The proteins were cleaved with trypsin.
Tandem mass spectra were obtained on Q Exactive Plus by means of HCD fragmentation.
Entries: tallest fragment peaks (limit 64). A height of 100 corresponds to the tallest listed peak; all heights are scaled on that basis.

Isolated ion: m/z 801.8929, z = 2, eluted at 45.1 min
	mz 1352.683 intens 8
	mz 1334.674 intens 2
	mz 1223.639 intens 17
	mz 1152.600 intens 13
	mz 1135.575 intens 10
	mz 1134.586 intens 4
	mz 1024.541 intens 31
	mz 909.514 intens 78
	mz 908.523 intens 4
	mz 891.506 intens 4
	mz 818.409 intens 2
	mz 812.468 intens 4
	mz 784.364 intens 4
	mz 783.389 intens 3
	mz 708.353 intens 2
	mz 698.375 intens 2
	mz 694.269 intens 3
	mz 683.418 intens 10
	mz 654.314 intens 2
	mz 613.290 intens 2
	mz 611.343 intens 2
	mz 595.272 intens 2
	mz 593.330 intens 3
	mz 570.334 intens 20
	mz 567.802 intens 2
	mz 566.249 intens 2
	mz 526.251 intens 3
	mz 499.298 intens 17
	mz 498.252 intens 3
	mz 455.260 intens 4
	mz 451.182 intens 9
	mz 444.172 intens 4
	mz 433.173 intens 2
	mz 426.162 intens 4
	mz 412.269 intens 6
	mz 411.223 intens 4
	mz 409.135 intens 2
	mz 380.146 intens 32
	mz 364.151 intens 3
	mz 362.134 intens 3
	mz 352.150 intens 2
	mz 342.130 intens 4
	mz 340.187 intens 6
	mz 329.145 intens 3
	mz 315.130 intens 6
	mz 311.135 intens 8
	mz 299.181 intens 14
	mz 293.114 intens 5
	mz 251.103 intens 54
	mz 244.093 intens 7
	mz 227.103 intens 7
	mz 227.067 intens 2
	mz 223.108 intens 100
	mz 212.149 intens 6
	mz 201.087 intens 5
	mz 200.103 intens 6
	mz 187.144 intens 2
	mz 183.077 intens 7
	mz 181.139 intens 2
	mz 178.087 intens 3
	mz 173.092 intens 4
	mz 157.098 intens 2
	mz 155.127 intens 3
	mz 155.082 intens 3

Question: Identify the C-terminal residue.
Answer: The residue is lysine (K).

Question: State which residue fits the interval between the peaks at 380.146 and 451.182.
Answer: A difference of 71.036 is observed; it matches alanine (A), residue mass 71.037.

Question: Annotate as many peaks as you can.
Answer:
223.11	a2
909.51	y9
251.10	b2
380.15	b3
1024.54	y10
570.33	y6
1223.64	y12
499.30	y5
299.18	y3
1152.60	y11
683.42	y7
1135.58	y11-NH3
451.18	b4
311.14	internal EAQ-H2O
1352.68	y13
244.09	internal QD
183.08	internal EA-H2O
227.10	internal PE
212.15	y2
200.10	internal AQ
412.27	y4
340.19	internal PEI
315.13	internal AQD
293.11	internal YE
201.09	internal EA
455.26	y9^2+
891.51	y9-H2O
812.47	y8
444.17	internal EAQD
1134.59	y11-H2O
411.22	internal PEIA
342.13	internal DPE
173.09	internal EA-CO
329.15	internal EAQ
694.27	b6
362.13	b3-H2O
364.15	internal YEA
155.13	y1
1334.67	y13-H2O
433.17	b4-H2O
567.80	y11-H2O^2+
352.15	a3
611.34	internal PEIASL

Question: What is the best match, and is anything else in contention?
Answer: SYEAQDPEIASLSGK(+8.01)
Estimated confidence: secure, 99%